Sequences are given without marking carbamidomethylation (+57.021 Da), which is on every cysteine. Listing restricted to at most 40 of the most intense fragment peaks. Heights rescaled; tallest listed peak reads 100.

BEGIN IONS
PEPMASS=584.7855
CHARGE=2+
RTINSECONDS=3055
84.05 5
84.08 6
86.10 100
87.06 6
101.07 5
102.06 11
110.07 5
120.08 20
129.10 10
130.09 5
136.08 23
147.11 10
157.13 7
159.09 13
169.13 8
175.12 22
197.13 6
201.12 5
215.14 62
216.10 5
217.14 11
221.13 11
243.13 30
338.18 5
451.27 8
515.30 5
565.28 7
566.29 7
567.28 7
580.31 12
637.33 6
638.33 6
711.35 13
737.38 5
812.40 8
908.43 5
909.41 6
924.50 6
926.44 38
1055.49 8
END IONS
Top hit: LENTMELYR - very strong
Modified residues: none
Formula: C50H81N13O17S
Calculated monoisotopic mass: 1167.5594 Da
Precursor error: -2.5 ppm
Explained intensity: 68%
Backbone bonds with an ion: 8 of 8
Source protein: Inositol hexakisphosphate and diphosphoinositol-pentakisphosphate kinase 2 (PPIP5K2, O43314)
Location: 742-750
Residues the ladder does not order: none
Peak identities: imm(L/I) 86.10 | a2 215.14 | y7 926.44 | b2 243.13 | imm(Y) 136.08 | y1 175.12 | y5 711.35 | y4 580.31 | imm(E) 102.06 | y6 812.40 | y8 1055.49 | y3 451.27 | y7-NH3 909.41 | imm(N) 87.06 | y2 338.18 | y7-H2O 908.43 | imm(E-H2O) 84.05 | int NT 216.10

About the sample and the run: Taxon: Homo sapiens. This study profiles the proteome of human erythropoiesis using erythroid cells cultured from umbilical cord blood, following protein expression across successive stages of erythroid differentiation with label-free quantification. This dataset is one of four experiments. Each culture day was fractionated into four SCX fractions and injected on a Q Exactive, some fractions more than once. Experimental condition: material: erythroid cells differentiated from umbilical cord blood; fraction: SCX fraction 4; method: label-free, Q Exactive. Proteins were cut into peptides with trypsin. Acquired with HCD fragmentation.